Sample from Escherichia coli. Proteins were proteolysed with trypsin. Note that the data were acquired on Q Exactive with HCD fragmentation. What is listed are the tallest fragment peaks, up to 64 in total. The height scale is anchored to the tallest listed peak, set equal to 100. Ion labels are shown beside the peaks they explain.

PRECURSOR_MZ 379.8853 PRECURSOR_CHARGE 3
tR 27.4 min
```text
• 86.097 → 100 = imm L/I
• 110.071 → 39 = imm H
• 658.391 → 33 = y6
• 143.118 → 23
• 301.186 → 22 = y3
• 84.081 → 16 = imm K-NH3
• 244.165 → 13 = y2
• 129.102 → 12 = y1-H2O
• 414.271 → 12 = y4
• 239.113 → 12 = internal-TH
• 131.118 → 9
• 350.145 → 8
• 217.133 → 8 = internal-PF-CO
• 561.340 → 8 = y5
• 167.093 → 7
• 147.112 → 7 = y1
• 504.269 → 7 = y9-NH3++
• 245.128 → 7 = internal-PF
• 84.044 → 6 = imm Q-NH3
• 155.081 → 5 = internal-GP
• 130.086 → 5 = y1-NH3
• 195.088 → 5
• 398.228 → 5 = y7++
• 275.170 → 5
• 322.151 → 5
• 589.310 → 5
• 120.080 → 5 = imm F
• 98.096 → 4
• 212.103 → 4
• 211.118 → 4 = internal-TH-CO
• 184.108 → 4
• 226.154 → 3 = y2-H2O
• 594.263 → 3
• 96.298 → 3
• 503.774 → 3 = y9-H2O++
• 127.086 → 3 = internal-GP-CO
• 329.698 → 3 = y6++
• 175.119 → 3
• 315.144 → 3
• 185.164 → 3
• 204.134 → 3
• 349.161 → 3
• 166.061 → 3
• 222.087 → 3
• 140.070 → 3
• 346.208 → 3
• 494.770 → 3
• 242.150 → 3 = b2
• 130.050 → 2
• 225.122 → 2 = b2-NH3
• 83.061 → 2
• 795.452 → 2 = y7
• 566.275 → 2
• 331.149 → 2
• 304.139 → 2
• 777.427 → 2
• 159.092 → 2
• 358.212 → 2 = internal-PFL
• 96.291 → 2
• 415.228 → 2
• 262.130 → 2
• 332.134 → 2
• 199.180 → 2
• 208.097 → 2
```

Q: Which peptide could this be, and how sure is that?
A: LQTHPFLGPK
Probability: 0.99

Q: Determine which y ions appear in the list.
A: y1, y2, y3, y4, y5, y6 and y7.

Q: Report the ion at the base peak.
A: m/z: 86.097 | Ion: imm L/I | Description: the immonium ion of leucine or isoleucine

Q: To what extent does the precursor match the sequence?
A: Taking 379.8854 as the calculated m/z, the error equals -0.1 ppm.